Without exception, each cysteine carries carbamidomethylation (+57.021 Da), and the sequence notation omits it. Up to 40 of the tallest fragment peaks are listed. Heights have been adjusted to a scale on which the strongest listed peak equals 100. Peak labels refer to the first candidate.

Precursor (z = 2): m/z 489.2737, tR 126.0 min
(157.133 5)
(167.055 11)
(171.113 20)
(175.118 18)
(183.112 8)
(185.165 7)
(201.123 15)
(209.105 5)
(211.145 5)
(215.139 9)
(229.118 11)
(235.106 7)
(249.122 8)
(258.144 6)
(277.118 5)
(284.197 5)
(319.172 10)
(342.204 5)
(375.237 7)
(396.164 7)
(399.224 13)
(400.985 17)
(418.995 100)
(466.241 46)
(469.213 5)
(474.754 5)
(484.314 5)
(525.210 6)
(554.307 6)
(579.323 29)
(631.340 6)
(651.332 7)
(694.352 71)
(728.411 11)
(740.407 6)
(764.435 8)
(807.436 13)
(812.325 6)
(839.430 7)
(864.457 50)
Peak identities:
175.118 → y1 +R
319.172 → y3 +SG
466.241 → y4 +F
579.323 → y5 +I
694.352 → y6 +D
807.436 → y7 +L
864.457 → y8 +G
171.113 → b2 +LG
284.197 → b3 +L
399.224 → b4 +D
201.123 → int LD-CO
229.118 → int LD
235.106 → int FS
342.204 → int LDI
Match: LGLDIFSGR
Match probability: 99%
Alternatives: nothing close
Modifications: none
Molecular formula: C44H72N12O13
Monoisotopic mass: 976.5342 Da
Precursor mass error: -1.4 ppm
Cleavages seen: 7 of 8
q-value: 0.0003
Protein's organism: Aquifex aeolicus
Precursor neutral mass: 976.533 Da
Specificity: one end was not made by the enzyme

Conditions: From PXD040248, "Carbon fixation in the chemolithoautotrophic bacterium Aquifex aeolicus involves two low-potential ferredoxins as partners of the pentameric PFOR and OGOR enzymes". The sample originates from Aquifex aeolicus. The sample: strain: VF5; material: cells; medium: SME mineral medium with thiosulfate under H2/CO2; time: late exponential phase; extract: total protein extract (5% SDS), S-Trap digestion. The proteins were cleaved with trypsin. MS/MS on Q Exactive, fragmentation by HCD.